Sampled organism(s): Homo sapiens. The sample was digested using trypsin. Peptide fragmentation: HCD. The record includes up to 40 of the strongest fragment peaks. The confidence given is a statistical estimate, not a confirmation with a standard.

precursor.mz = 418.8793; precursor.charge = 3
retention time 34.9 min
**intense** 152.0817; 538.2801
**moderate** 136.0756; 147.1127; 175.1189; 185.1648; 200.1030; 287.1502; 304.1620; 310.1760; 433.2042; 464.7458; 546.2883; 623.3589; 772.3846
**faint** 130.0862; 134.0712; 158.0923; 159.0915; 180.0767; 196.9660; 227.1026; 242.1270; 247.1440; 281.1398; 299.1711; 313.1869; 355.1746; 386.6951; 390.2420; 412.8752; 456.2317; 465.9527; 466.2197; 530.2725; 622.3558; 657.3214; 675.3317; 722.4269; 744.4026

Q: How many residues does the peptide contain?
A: Length: 9 residues.

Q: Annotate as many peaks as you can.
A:
152.0817: a(1)
158.0923: y(1)-NH3
175.1189: y(1)
180.0767: b(1)
227.1026: int PE
242.1270: b(3)++
304.1620: y(2)
355.1746: b(5)++
386.6951: y(6)++
412.8752: precursor-H2O+++
433.2042: y(3)
456.2317: y(7)-NH3++
464.7458: y(7)++
466.2197: b(3)-NH3
530.2725: int FRPE
538.2801: y(8)++
546.2883: y(4)
657.3214: y(5)-H2O
675.3317: y(5)
772.3846: y(6)

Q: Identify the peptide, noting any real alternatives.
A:
#1 (ac)-HFRPELEER, probability 99%

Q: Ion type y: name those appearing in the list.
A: y1, y2, y3, y4, y5, y6, y7 and y8.

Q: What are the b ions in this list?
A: b1, b3 and b5.

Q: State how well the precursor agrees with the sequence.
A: The error is +0.6 ppm relative to the theoretical m/z of 418.8790.

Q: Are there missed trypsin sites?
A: Missed sites: 0.